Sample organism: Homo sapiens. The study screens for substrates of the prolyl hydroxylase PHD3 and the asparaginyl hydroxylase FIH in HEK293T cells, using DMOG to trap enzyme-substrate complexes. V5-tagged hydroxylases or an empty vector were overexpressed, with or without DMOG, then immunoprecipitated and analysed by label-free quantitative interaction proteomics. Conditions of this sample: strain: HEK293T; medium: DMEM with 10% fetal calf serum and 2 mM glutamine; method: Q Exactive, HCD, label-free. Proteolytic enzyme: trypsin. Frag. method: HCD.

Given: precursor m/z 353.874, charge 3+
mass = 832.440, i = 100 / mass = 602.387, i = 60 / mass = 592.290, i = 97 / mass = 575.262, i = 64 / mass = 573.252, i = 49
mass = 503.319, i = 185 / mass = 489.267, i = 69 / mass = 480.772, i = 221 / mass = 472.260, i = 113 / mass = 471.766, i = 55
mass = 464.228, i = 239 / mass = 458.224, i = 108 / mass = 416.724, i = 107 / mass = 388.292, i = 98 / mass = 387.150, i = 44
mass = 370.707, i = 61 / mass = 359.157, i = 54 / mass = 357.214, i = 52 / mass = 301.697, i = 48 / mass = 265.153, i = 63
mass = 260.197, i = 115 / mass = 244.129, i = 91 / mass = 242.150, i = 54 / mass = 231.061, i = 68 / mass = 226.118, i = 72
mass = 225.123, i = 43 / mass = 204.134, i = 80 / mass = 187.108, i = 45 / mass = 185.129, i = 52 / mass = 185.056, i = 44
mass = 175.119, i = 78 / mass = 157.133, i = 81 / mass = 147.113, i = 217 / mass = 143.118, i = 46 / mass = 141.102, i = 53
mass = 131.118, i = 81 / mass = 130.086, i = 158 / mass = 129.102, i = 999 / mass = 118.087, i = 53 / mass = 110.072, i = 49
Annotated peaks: y1-H2O (129.102) | y1-NH3 (130.086) | y1 (147.113) | y2 (260.197) | y5++ (301.697) | DKL internal (357.214) | KDD internal (359.157) | y3 (388.292) | y7++ (416.724) | b4 (458.224) | y8-H2O++ (471.766) | y8-NH3++ (472.260) | y8++ (480.772) | y4 (503.319) | y5 (602.387) | y7 (832.440)
Candidates, best first:
* VKDDVDKLK, 99%
Mods: none | Chemical formula: C46H82N12O16 | Theoretical neutral mass: 1058.5972 Da | Bonds covered: 7 of 8 | Protein's organism: Homo sapiens | Precursor neutral mass: 1058.600 Da